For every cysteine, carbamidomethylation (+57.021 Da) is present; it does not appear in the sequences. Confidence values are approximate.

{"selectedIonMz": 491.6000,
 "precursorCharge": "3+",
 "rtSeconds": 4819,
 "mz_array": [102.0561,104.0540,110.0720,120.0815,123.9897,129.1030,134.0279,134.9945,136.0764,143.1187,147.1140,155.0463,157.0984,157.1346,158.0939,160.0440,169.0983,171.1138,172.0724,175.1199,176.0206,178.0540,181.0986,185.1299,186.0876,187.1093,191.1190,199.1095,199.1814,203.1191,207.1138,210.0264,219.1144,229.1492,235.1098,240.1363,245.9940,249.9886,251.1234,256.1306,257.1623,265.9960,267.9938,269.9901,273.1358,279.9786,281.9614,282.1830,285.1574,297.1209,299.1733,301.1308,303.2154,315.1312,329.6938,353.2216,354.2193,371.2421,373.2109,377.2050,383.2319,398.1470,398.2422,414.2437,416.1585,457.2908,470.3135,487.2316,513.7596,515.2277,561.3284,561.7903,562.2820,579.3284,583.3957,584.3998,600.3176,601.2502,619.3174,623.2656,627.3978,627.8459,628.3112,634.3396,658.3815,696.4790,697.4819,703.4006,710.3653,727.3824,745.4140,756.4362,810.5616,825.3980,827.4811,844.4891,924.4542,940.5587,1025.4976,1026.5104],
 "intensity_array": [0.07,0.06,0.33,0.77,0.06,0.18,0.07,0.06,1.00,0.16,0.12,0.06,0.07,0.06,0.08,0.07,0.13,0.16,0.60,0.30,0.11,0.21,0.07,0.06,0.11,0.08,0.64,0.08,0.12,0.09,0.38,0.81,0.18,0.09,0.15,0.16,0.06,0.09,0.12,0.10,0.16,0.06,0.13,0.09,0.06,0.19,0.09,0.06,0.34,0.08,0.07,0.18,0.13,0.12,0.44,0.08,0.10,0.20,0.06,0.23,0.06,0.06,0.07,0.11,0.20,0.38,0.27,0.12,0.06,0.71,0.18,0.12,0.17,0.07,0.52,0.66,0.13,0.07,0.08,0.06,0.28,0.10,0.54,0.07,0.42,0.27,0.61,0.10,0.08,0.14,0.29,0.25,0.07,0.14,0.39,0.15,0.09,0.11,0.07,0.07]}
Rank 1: AFENALAEGLPGKR [0.98]
Elemental formula: C65H105N19O20; Theoretical neutral mass: 1471.7783 Da; Intensity explained: 28%; Order not shown by the fragments: A1-F2, E3-A5, G9-L10, P11-G12
Assigned peaks:
| m/z | ion |
|---|---|
| 175.1199 | y1 |
| 303.2154 | y2 |
| 457.2908 | y4 |
| 229.1492 | y4++ |
| 627.3978 | y6 |
| 756.4362 | y7 |
| 827.4811 | y8 |
| 414.2437 | y8++ |
| 940.5587 | y9 |
| 627.8459 | y12++ |
| 219.1144 | b2 |
| 158.0939 | y1-NH3 |
| 515.2277 | b5-H2O |
| 628.3112 | b6-H2O |
| 191.1190 | a2 |
| 297.1209 | ENA-H2O internal |
| 299.1733 | NAL internal |
| 315.1312 | ENA internal |
| 102.0561 | Imm-E |
| 120.0815 | Imm-F |
Further peaks fit a co-eluting peptide: HYDVIVSPAITEK [z=3] - y1 147.1140, b2 301.1308, y3 377.2050, b3 416.1585, y5 561.3284, y6 658.3815, b6 727.3824, y7 745.4140

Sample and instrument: Digested with trypsin. Which instrument? Q Exactive.